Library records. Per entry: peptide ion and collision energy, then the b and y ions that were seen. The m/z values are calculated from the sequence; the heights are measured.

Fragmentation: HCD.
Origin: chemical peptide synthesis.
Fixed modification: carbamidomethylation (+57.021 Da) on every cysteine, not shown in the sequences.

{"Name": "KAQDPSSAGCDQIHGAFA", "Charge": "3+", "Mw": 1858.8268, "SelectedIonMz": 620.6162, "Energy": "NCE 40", "data": [[110.071, 999, "imm. H"], [443.225, 900, "b4+"], [237.123, 382, "y2+"], [502.241, 296, "y5+"], [714.342, 290, "b7+"], [328.198, 159, "b3+"], [627.310, 153, "b6+"], [858.410, 131, "y8+"], [200.139, 99, "b2+"], [308.166, 83, "y6++"], [842.400, 70, "b9+"], [615.325, 64, "y6+"], [748.333, 64, "b14++"], [776.844, 58, "b15++"], [1245.516, 50, "b12+"], [1117.458, 44, "b11+"]]}

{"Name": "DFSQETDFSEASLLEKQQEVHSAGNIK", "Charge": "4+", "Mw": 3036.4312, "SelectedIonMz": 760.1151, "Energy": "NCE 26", "data": [[263.103, 999, "b2+"], [811.075, 919, "y22+++"], [854.089, 753, "y23+++"], [777.392, 430, "y21+++"], [1034.537, 381, "y19++"], [739.050, 368, "y20+++"], [925.786, 358, "y25+++"], [350.135, 264, "b3+"], [790.923, 254, "y14++"], [726.389, 196, "y7+"], [690.027, 191, "y19+++"], [734.381, 184, "y13++"], [1216.109, 181, "y22++"], [991.021, 181, "y18++"], [1165.585, 167, "y21++"], [589.330, 162, "y6+"], [1108.071, 159, "y20++"], [607.236, 153, "b5+"], [669.860, 139, "y12++"], [363.698, 134, "y7++"], [847.465, 129, "y15++"], [1280.630, 125, "y23++"], [478.193, 105, "b4+"], [896.775, 105, "y24+++"], [147.113, 104, "y1+"], [618.002, 84, "y17+++"], [413.233, 81, "y8++"], [825.458, 76, "y8+"], [502.298, 61, "y5+"], [431.261, 54, "y4+"], [954.500, 52, "y9+"], [605.812, 49, "y11++"], [594.323, 45, "y16+++"], [708.284, 41, "b6+"], [661.016, 40, "y18+++"], [1082.559, 32, "y10+"], [260.197, 29, "y2+"], [541.783, 28, "y10++"], [527.618, 26, "y14+++"], [565.313, 22, "y15+++"], [477.754, 21, "y9++"], [446.909, 13, "y12+++"]]}

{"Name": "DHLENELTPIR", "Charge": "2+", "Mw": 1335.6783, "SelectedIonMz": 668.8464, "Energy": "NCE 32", "data": [[253.093, 999, "b2+"], [1084.600, 338, "y9+"], [971.516, 337, "y8+"], [366.177, 300, "b3+"], [842.473, 193, "y7+"], [385.256, 165, "y3+"], [611.333, 122, "y10++"], [599.388, 105, "y5+"], [175.119, 104, "y1+"], [486.303, 98, "y4+"], [495.220, 91, "b4+"], [728.430, 61, "y6+"], [738.305, 46, "b6+"], [609.263, 26, "b5+"], [851.389, 21, "b7+"], [952.437, 18, "b8+"], [288.203, 8, "y2+"], [1162.574, 4, "b10+"], [426.198, 4, "b7++"]]}

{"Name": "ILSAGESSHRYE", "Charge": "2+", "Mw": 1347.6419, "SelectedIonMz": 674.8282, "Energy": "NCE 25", "data": [[561.744, 999, "y10++"], [1122.481, 730, "y10+"], [618.286, 383, "y11++"], [964.412, 338, "y8+"], [227.175, 325, "b2+"], [778.348, 213, "y6+"], [1035.449, 145, "y9+"], [518.228, 138, "y9++"], [601.302, 115, "b11++"], [314.207, 107, "b3+"], [691.316, 105, "y5+"], [604.284, 96, "y4+"], [467.225, 87, "y3+"], [907.390, 87, "y7+"], [519.770, 79, "b10++"], [482.710, 63, "y8++"], [311.124, 54, "y2+"], [1038.533, 37, "b10+"], [882.432, 37, "b9+"], [1235.565, 35, "y11+"], [571.309, 32, "b6+"], [385.245, 23, "b4+"], [442.266, 12, "b5+"], [658.341, 10, "b7+"], [389.678, 8, "y6++"]]}

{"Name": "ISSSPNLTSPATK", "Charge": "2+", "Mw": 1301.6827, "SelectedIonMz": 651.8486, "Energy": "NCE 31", "data": [[928.510, 999, "y9+"], [464.759, 677, "y9++"], [416.250, 470, "y4+"], [604.330, 467, "y6+"], [201.123, 368, "b2+"], [1102.574, 339, "y11+"], [1189.606, 281, "y12+"], [503.282, 258, "y5+"], [717.414, 212, "y7+"], [831.457, 208, "y8+"], [1015.542, 153, "y10+"], [147.113, 84, "y1+"], [248.160, 83, "y2+"], [508.275, 82, "y10++"], [586.283, 45, "b6+"], [375.187, 40, "b4+"], [288.155, 34, "b3+"], [699.367, 19, "b7+"], [800.415, 18, "b8+"], [319.198, 17, "y3+"], [551.791, 12, "y11++"], [595.307, 10, "y12++"]]}

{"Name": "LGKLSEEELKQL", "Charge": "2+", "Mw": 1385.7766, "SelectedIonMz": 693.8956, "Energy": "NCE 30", "data": [[628.348, 999, "b11++"], [412.292, 835, "b4+"], [260.160, 622, "y2+"], [999.536, 570, "b9+"], [637.354, 499, "y11++"], [388.255, 497, "y3+"], [1127.631, 447, "b10+"], [975.499, 435, "y8+"], [299.208, 431, "b3+"], [886.452, 348, "b8+"], [1088.583, 253, "y9+"], [608.843, 245, "y10++"], [501.340, 194, "y4+"], [499.324, 173, "b5+"], [757.409, 169, "b7+"], [888.467, 111, "y7+"], [564.319, 105, "b10++"], [759.425, 102, "y6+"], [630.382, 87, "y5+"], [132.102, 48, "y1+"], [171.113, 48, "b2+"], [1273.700, 31, "y11+"], [500.271, 28, "b9++"], [443.729, 26, "b8++"]]}

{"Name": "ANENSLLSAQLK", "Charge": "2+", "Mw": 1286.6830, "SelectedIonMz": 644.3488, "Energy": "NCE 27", "data": [[659.409, 999, "y6+"], [546.325, 960, "y5+"], [973.568, 529, "y9+"], [859.525, 525, "y8+"], [186.087, 503, "b2+"], [772.493, 486, "y7+"], [1102.610, 385, "y10+"], [459.293, 244, "y4+"], [315.130, 238, "b3+"], [260.197, 162, "y2+"], [147.113, 114, "y1+"], [388.255, 111, "y3+"], [516.205, 97, "b5+"], [629.289, 77, "b6+"], [429.173, 69, "b4+"], [608.830, 48, "y11++"], [551.809, 44, "y10++"], [742.373, 41, "b7+"], [1141.585, 27, "b11+"], [1028.501, 17, "b10+"], [829.405, 15, "b8+"], [1216.653, 9, "y11+"]]}